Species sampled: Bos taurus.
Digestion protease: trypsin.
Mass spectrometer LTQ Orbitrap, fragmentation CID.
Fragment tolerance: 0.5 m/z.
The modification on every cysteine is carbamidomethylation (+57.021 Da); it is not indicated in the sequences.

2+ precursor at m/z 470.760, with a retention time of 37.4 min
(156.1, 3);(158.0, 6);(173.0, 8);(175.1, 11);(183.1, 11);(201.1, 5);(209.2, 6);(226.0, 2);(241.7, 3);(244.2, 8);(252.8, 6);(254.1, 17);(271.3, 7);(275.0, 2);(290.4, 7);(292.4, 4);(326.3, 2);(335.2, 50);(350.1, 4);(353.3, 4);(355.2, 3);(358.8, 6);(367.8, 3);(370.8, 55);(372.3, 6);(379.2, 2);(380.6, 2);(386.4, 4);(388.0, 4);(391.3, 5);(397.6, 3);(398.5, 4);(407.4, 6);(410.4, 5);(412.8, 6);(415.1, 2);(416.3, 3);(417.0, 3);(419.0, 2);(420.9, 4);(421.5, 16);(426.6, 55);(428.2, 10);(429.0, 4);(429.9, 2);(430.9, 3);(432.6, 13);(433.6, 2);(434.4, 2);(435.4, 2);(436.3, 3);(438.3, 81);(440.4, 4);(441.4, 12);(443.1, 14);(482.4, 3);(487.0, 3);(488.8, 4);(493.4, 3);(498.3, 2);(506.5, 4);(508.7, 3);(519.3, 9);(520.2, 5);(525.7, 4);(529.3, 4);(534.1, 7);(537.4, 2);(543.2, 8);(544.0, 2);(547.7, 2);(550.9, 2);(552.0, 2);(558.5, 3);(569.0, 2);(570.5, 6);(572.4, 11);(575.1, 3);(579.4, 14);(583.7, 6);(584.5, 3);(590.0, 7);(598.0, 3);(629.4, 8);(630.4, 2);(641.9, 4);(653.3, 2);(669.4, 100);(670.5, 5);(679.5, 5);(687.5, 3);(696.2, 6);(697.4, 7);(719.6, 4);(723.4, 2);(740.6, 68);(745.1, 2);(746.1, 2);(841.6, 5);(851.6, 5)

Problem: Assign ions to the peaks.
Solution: b2-H2O = 183.1 | b2 = 201.1 | b3-H2O = 254.1 | y6 2+ = 335.2 | y7 2+ = 370.8 | y3 = 372.3 | y8 2+ = 421.5 | y4 = 443.1 | b5 = 498.3 | y5 = 572.4 | y6 = 669.4 | y6 13C = 670.5 | b7 = 697.4 | y7 = 740.6

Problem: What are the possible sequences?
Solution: {"VTAPEAQPK": 0.99}

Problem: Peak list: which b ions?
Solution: b2, b5 and b7.

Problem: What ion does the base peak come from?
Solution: That's y6 at m/z 669.4, in other words the last 6 residues (PEAQPK), charge 1+.

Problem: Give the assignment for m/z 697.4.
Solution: The ion b7 accounts for m/z 697.4: the first 7 residues (VTAPEAQ), charge 1+.